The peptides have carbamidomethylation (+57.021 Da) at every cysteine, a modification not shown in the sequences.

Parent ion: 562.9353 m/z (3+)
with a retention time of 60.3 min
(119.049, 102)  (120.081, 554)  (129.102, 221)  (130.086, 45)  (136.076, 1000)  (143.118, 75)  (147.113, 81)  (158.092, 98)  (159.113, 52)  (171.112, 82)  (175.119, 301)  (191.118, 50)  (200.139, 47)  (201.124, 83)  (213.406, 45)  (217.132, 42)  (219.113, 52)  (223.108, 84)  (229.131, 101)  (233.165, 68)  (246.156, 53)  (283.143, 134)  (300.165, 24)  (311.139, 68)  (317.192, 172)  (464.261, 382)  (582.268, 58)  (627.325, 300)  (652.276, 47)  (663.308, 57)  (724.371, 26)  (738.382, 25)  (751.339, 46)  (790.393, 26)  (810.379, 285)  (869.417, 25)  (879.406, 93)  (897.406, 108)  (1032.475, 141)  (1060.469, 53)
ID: FYRDLDSYYFAAR, firm
Modified residues: none | Elemental formula: C80H107N19O22 | Calculated mass: 1685.7838 Da | Bonds covered: 9 of 12 | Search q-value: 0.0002 | From protein: 2-polyprenylphenol 6-hydroxylase (HYPDE_41813, N0B8V4) | Neutral mass: 1685.784 Da
Assignments: imm F (120.081) | imm Y (136.076) | y1-17 (158.092) | y1 (175.119) | internal FA-28 (191.118) | internal FA (219.113) | y2-17 (229.131) | y2 (246.156) | a2 (283.143) | y3-17 (300.165) | b2 (311.139) | y3 (317.192) | y4 (464.261) | b4 (582.268) | y5 (627.325) | y6 (790.393) | b6 (810.379) | a7 (869.417) | b7-18 (879.406) | b7 (897.406) | a8 (1032.475) | b8 (1060.469)

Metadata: Species of origin: Hyphomicrobium sp. MC8b. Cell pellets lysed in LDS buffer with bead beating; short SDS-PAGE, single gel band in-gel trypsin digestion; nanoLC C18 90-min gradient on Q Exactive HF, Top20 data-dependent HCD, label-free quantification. Recorded for this sample: strain: MC8b; material: cells; medium: mineral minimal medium; time: exponential phase; genome: PRJEB40967. Proteins were proteolysed with trypsin. The instrument in this experiment was Q Exactive HF.